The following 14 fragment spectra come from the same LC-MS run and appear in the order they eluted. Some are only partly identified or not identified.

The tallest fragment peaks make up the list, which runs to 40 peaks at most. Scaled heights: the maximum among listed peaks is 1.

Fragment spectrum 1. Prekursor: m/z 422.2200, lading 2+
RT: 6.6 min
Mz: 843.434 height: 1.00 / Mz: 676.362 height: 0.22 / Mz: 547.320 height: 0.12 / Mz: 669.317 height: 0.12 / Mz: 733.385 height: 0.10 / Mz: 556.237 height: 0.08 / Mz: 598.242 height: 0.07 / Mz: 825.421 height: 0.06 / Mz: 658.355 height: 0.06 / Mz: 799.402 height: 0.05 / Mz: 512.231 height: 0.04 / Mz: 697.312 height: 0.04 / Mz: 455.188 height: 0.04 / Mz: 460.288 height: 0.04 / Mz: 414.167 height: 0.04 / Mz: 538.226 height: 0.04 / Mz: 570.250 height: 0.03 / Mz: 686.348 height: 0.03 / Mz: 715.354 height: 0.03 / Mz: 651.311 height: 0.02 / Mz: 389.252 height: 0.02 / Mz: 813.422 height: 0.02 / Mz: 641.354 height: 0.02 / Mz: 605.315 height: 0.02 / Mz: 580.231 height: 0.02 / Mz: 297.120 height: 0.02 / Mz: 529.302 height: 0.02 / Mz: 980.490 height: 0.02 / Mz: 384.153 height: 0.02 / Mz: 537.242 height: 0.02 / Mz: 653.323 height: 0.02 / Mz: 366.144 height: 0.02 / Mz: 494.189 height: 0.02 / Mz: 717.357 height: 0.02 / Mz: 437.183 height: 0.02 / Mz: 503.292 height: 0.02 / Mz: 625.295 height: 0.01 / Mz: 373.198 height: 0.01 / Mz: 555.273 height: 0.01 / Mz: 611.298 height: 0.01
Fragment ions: none made
Candidate: unassigned

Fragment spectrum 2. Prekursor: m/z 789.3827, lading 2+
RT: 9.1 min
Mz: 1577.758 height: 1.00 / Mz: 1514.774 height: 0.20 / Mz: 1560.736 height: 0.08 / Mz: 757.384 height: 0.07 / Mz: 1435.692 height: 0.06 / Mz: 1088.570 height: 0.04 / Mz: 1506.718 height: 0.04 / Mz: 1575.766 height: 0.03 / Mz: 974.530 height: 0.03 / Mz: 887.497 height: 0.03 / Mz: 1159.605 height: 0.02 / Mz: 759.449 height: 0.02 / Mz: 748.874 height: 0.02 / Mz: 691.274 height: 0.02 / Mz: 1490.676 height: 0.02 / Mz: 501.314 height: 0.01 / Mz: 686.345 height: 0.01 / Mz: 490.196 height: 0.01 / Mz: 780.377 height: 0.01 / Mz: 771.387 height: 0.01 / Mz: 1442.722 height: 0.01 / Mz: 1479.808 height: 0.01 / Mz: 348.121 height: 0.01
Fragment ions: 490.196 b(5) | 501.314 y(4) | 691.274 b(7) | 757.384 precursor-CH4SO^2+ | 780.377 precursor-H2O^2+ | 887.497 y(8) | 974.530 y(9) | 1088.570 y(10) | 1159.605 y(11) | 1435.692 y(13) | 1442.722 y(14)-CH4SO | 1506.718 y(14) | 1577.758 precursor
Candidate: AAM[Oxidation]EANSEGSLTRPK
P(correct): 0.99

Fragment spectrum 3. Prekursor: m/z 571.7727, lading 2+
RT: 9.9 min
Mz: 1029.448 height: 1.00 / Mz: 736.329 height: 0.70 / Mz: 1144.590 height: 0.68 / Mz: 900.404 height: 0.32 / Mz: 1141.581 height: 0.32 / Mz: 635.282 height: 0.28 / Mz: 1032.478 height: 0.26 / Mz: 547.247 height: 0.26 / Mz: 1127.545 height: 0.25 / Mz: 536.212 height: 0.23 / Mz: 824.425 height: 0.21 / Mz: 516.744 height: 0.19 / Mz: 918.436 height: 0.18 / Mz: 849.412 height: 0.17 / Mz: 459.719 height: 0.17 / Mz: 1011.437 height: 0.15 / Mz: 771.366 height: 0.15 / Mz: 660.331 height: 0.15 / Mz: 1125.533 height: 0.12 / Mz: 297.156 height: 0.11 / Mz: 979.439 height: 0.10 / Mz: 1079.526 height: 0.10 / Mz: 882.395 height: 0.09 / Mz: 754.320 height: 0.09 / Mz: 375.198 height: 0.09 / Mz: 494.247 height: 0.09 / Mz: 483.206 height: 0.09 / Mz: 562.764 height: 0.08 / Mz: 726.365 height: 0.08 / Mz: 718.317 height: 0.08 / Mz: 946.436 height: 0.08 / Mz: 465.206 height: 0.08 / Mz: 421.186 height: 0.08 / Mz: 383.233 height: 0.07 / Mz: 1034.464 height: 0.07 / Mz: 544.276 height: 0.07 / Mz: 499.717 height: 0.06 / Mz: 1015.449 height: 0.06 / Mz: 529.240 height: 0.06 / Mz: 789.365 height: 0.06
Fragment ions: none made
Candidate: unknown

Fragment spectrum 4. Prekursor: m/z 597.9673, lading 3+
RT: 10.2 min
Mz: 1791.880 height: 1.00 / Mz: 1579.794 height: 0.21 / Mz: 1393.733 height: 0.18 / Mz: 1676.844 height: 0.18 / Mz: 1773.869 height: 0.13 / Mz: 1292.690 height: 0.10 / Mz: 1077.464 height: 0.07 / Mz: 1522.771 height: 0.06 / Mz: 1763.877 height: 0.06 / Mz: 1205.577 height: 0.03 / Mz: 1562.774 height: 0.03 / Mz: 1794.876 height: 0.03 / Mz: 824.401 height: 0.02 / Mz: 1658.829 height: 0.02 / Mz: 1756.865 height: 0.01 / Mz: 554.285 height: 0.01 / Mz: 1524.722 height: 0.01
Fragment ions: 824.401 y(8) | 1292.690 y(12) | 1393.733 y(13) | 1522.771 y(14) | 1562.774 y(15)-NH3 | 1579.794 y(15) | 1658.829 y(16)-H2O | 1676.844 y(16) | 1791.880 precursor
Candidate: [Formyl]-SPGETSKPRPFAGGGYR
P(correct): 0.35

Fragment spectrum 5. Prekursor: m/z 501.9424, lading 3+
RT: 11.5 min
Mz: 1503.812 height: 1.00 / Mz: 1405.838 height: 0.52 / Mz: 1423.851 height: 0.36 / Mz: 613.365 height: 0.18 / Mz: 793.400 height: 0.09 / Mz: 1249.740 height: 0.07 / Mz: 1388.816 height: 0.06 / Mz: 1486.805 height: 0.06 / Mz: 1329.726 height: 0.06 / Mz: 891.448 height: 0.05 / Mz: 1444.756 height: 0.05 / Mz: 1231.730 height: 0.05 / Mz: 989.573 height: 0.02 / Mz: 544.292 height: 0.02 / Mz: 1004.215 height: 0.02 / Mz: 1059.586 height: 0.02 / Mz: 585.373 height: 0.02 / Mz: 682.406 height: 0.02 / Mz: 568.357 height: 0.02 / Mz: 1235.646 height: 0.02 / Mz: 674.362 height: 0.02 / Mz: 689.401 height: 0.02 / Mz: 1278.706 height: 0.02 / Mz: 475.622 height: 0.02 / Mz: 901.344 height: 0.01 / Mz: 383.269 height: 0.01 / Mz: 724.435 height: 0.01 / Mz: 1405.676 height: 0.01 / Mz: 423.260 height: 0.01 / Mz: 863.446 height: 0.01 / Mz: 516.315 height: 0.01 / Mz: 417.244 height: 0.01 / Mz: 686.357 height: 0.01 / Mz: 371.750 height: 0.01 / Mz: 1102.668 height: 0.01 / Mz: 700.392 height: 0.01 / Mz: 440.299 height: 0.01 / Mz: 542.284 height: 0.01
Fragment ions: 383.269 b(3) | 417.244 y(3) | 440.299 b(4) | 516.315 y(4) | 544.292 b(9)^2+ | 568.357 b(5) | 613.365 y(5) | 674.362 y(11)^2+ | 891.448 b(7) | 1102.668 b(10)-H3PO4 | 1231.730 b(11)-H3PO4 | 1249.740 y(11)-H3PO4 | 1329.726 b(11) | 1503.812 precursor
Candidate: RLLGQRS[Phospho]PVLER
P(correct): 0.95

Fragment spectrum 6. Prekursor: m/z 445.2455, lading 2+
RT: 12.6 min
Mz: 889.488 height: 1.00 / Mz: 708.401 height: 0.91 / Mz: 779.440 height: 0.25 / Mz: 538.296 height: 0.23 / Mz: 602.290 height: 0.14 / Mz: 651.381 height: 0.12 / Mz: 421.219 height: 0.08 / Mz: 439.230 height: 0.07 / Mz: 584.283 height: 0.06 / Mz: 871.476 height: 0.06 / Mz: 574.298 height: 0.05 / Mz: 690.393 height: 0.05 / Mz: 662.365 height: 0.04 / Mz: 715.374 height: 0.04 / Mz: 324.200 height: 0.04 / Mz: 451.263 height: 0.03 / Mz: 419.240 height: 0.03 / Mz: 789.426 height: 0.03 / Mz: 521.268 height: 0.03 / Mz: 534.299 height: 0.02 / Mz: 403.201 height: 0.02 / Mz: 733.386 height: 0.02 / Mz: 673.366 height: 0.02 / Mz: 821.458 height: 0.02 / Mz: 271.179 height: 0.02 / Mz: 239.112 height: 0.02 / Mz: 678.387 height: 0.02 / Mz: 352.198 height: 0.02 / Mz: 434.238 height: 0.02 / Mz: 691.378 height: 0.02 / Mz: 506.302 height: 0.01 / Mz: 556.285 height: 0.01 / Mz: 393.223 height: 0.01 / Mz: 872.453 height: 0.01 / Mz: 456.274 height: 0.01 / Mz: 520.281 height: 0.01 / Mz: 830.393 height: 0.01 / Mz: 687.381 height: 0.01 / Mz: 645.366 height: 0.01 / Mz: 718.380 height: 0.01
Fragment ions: none made
Candidate: unknown

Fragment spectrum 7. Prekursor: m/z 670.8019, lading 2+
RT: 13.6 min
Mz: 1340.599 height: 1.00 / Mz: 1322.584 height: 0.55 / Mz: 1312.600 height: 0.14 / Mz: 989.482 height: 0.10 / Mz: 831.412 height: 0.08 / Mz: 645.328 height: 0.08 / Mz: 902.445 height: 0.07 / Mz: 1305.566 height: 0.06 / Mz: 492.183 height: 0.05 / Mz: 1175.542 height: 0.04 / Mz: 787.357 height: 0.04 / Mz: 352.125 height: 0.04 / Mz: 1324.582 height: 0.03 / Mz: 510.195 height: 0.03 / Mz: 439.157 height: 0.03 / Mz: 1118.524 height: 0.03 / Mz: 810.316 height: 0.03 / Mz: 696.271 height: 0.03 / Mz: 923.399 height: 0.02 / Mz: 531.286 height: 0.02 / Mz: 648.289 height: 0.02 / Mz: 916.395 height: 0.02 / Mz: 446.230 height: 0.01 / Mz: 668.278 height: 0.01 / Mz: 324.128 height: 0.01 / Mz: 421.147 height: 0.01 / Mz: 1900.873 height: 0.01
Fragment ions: 324.128 a(3) | 352.125 b(3) | 421.147 b(4)-H2O | 439.157 b(4) | 492.183 b(5)-H2O | 510.195 b(5) | 531.286 y(4) | 645.328 y(5) | 668.278 a(6) | 696.271 b(6) | 810.316 b(7) | 831.412 y(6) | 902.445 y(7) | 923.399 b(8) | 989.482 y(8) | 1118.524 y(9) | 1175.542 y(10) | 1340.599 precursor
Candidate: [Formyl]-HGESAWNLENR
P(correct): 0.90

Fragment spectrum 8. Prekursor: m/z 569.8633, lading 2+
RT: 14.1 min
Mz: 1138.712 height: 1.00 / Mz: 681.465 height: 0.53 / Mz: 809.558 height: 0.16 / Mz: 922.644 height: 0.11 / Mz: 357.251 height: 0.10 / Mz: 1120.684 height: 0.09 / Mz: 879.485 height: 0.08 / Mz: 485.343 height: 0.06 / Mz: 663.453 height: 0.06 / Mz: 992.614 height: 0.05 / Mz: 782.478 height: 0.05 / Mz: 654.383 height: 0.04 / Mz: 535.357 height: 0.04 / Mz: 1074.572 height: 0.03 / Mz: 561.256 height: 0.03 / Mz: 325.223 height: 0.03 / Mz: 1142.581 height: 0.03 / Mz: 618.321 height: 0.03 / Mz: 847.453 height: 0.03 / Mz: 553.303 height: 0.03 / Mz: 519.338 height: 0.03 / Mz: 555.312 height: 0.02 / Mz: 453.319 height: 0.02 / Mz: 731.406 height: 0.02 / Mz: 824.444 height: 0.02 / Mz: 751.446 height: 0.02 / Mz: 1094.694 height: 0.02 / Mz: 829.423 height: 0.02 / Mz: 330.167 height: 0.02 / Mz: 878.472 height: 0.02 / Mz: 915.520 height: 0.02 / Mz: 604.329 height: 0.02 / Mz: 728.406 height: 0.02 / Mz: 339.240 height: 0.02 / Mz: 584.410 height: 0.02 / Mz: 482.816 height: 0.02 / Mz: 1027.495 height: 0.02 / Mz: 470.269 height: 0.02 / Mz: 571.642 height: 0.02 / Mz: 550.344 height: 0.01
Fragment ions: 325.223 int(KPV) | 330.167 b(3) | 339.240 y(3)-H2O | 357.251 y(3) | 453.319 y(8)-NH3^2+ | 485.343 y(4) | 519.338 y(9)^2+ | 535.357 int(PVKPI) | 555.312 b(5) | 584.410 y(5) | 654.383 b(6) | 681.465 y(6) | 782.478 b(7) | 809.558 y(7) | 922.644 y(8) | 992.614 b(9) | 1138.712 precursor
Candidate: TDIKPVKPIK
P(correct): 0.99

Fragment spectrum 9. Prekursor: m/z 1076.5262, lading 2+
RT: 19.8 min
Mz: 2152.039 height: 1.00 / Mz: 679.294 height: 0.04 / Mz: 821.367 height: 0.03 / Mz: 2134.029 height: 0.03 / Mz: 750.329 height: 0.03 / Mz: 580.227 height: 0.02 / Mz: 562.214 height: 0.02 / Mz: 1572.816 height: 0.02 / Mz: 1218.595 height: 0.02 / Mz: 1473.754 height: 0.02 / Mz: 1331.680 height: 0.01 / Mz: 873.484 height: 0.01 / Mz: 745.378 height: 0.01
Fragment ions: 562.214 b(5)-H2O | 580.227 b(5) | 679.294 b(6) | 745.378 y(7) | 750.329 b(7) | 821.367 b(8) | 873.484 y(8) | 1218.595 y(11) | 1331.680 y(12) | 1473.754 y(14) | 1572.816 y(15) | 2152.039 precursor
Candidate: [Formyl]-FTTSDVAAIETDKEGVQNAK
P(correct): 0.35

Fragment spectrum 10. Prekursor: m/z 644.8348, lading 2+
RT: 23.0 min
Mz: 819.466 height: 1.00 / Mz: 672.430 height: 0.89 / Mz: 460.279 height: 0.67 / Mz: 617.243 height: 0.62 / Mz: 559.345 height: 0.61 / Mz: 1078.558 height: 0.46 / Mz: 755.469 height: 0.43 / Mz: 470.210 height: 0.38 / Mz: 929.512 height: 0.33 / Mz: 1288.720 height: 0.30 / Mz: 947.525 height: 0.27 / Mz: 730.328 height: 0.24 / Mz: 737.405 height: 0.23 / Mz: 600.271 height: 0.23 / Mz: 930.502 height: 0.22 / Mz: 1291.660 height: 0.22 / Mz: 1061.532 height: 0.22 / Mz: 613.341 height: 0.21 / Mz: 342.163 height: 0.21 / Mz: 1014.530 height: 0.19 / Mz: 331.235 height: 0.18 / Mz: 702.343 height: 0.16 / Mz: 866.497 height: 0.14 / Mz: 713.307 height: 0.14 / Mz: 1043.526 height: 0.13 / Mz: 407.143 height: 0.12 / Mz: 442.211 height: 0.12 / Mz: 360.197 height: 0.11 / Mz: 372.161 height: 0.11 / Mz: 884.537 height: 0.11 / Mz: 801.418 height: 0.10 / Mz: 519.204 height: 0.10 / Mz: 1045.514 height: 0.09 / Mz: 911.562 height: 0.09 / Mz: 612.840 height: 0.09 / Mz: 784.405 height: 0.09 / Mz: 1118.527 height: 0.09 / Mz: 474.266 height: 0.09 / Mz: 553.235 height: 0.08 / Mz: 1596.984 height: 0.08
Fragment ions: 331.235 y(3) | 360.197 int(M[Oxidation]LV) | 407.143 int(MQM[Oxidation]) | 442.211 a(4) | 460.279 y(4) | 470.210 b(4) | 474.266 y(8)^2+ | 559.345 y(5) | 612.840 precursor-CH4SO^2+ | 617.243 b(5) | 672.430 y(6) | 713.307 b(6)-NH3 | 730.328 b(6) | 755.469 y(7)-CH4SO | 819.466 y(7) | 929.512 y(8)-H2O | 930.502 y(8)-NH3 | 947.525 y(8) | 1061.532 y(9)-NH3 | 1078.558 y(9)
Candidate: [Glu->pyro-Glu]-EVMQM[Oxidation]LVELAK
P(correct): 0.75

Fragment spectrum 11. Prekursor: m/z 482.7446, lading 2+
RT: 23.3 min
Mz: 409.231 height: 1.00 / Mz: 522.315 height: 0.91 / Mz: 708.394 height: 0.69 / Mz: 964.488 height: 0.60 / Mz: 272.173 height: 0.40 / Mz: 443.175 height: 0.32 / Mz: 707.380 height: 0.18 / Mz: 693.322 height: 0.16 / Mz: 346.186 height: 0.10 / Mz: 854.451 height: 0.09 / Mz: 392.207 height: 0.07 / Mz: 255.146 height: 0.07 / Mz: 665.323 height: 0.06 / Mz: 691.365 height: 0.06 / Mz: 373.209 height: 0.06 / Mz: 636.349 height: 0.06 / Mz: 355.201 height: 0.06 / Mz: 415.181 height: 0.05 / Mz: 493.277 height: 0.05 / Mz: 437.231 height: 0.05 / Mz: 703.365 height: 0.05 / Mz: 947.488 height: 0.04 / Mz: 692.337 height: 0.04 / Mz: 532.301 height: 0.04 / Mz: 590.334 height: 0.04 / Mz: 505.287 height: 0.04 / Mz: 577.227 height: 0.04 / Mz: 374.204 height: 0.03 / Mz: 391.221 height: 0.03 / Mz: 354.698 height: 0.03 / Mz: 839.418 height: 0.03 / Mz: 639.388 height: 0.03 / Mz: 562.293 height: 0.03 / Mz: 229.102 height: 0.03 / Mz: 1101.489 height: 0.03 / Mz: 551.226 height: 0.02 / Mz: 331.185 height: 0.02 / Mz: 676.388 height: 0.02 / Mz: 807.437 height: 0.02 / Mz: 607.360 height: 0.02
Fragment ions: 229.102 a(2) | 255.146 y(2)-NH3 | 272.173 y(2) | 346.186 y(5)-NH3^2+ | 354.698 y(5)^2+ | 391.221 y(3)-H2O | 392.207 y(3)-NH3 | 409.231 y(3) | 415.181 a(3) | 437.231 int(WIH) | 443.175 b(3) | 505.287 y(4)-NH3 | 522.315 y(4) | 665.323 a(5) | 691.365 y(5)-NH3 | 693.322 b(5) | 708.394 y(5) | 964.488 precursor
Candidate: C[Pyro-carbamidomethyl]LWIHPR
P(correct): 0.75

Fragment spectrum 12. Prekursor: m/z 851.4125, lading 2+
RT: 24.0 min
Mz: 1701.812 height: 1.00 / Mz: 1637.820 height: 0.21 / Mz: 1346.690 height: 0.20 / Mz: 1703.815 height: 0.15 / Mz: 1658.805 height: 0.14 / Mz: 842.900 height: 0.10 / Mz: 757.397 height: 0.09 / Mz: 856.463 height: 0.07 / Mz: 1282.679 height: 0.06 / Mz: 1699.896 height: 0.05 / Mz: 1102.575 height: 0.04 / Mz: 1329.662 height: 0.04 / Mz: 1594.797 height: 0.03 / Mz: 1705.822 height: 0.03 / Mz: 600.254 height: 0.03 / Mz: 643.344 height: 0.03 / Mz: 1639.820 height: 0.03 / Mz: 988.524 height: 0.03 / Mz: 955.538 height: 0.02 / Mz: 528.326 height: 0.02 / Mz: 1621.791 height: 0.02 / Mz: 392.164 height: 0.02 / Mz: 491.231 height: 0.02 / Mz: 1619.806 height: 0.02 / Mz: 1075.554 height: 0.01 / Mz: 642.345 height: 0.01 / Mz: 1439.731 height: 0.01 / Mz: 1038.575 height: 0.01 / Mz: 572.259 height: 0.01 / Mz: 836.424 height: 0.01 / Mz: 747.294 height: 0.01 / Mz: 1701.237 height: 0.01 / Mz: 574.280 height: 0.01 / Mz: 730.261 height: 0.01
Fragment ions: 392.164 int(PFM[Oxidation]) | 491.231 int(PFM[Oxidation]V) | 528.326 y(5) | 572.259 a(4) | 600.254 b(4) | 643.344 y(6) | 747.294 b(5) | 757.397 y(7) | 842.900 precursor-NH3^2+ | 856.463 y(8) | 955.538 y(9) | 1038.575 y(10)-CH4SO | 1102.575 y(10) | 1329.662 y(12)-NH3 | 1346.690 y(12) | 1701.812 precursor
Candidate: HW[Dioxidation]PFM[Oxidation]VVNDAGRPK
P(correct): 0.90

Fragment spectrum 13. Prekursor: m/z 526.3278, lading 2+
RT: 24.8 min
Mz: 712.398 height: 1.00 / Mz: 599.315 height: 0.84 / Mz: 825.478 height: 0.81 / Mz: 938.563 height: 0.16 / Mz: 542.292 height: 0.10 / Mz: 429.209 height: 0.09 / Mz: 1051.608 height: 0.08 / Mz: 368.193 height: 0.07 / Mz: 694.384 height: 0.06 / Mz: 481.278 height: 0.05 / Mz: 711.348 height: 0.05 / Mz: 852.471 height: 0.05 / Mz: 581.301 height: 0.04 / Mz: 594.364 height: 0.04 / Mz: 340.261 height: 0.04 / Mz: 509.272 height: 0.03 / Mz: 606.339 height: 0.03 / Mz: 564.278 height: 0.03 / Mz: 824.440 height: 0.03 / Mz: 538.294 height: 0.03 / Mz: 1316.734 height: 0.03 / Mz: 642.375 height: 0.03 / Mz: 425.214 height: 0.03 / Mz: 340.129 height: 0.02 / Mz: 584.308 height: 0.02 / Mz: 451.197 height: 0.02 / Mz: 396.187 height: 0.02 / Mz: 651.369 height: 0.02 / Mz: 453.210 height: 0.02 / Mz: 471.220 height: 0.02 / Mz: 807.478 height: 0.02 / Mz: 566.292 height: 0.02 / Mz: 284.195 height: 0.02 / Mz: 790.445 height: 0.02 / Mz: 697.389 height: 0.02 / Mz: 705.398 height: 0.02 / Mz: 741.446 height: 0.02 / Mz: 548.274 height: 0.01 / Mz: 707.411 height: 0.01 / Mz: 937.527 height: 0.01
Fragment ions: 284.195 int(ILG) | 340.261 b(3) | 429.209 y(5) | 542.292 y(6) | 581.301 y(7)-H2O | 599.315 y(7) | 694.384 y(8)-H2O | 712.398 y(8) | 807.478 y(9)-H2O | 825.478 y(9) | 938.563 y(10)
Candidate: ILILGLD[Dehydrated]GAGK
P(correct): 0.85

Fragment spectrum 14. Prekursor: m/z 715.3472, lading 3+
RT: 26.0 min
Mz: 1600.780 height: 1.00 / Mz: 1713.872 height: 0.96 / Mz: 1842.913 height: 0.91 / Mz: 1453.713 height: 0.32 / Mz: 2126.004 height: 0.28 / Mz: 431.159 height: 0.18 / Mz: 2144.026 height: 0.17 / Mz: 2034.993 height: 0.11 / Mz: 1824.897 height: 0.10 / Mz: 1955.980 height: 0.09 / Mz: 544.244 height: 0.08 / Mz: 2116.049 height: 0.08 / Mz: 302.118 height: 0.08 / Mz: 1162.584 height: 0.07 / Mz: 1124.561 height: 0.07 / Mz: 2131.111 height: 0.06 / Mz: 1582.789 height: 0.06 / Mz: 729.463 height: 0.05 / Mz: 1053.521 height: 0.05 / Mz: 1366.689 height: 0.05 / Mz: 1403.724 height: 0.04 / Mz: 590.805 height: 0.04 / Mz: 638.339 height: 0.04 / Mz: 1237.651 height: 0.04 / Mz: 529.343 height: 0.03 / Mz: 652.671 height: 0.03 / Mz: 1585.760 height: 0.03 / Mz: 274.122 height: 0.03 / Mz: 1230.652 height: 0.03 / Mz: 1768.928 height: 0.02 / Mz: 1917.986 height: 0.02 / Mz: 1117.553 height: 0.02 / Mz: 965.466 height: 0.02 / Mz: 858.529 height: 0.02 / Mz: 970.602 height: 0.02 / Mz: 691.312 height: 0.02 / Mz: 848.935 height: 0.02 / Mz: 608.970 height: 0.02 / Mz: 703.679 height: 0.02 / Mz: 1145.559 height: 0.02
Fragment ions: 274.122 a(2) | 302.118 b(2) | 431.159 b(3) | 544.244 b(4) | 652.671 y(16)^3+ | 691.312 b(5) | 848.935 y(14)-NH3^2+ | 1053.521 y(8) | 1124.561 y(9) | 1237.651 y(10) | 1366.689 y(11) | 1453.713 y(12) | 1582.789 y(13)-H2O | 1600.780 y(13) | 1713.872 y(14) | 1824.897 y(15)-H2O | 1842.913 y(15) | 1955.980 y(16) | 2144.026 precursor
Candidate: [Formyl]-C[Carbamidomethyl]LELFSELAEDKENYKK
P(correct): 0.80

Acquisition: Sampled organism(s): Mus musculus. Sample conditions: extract: BONCAT-labelled protein enrichment (DBCO beads). Protease: trypsin. The spectra were recorded on timsTOF Pro.